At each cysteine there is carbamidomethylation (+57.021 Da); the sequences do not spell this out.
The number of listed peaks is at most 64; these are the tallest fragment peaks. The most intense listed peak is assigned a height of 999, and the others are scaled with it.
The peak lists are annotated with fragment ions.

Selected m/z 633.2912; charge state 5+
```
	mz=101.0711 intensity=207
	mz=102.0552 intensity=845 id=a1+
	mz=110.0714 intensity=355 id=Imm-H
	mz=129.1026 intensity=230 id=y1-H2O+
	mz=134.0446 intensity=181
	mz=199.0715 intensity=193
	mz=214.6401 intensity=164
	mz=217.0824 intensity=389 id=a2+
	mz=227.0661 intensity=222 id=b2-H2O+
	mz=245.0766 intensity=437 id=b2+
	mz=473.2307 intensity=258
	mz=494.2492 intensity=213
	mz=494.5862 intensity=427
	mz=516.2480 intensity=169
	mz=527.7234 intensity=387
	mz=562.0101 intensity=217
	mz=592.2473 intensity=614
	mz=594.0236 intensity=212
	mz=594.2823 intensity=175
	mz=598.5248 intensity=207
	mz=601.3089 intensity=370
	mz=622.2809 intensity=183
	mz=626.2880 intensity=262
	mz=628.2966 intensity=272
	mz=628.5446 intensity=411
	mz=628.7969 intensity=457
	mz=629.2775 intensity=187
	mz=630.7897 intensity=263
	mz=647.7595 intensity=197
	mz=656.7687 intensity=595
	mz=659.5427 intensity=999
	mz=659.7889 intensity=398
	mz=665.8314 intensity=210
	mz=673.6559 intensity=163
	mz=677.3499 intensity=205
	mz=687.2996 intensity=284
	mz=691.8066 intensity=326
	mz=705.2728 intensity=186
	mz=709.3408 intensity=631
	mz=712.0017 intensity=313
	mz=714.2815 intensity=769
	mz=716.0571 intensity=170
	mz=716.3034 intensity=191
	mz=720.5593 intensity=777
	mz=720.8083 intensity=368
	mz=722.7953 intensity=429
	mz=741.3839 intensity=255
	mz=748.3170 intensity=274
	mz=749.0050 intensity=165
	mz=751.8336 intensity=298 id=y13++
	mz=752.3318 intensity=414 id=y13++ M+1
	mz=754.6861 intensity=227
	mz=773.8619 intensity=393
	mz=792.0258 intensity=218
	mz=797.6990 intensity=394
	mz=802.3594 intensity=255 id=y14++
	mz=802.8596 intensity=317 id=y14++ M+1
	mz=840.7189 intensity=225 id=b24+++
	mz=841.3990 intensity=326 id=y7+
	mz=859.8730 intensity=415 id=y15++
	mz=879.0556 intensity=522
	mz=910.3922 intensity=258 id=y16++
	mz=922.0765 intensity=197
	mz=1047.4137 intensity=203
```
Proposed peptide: EN(deam)KHTTIAASTSTTDTSDANHHPTTEHEK, 0.60; ENKHTTIAASTSTTDTSDANHHPTTEHEK selected as M+1, 0.10
Measured neutral mass: 3161.420 Da

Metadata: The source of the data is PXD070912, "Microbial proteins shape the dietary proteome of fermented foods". Experimental condition: material: tempeh; extract: SDS lysate, S-Trap tryptic peptides. The proteins were cleaved with trypsin. Spectra from Orbitrap Exploris 480, fragmentation method HCD.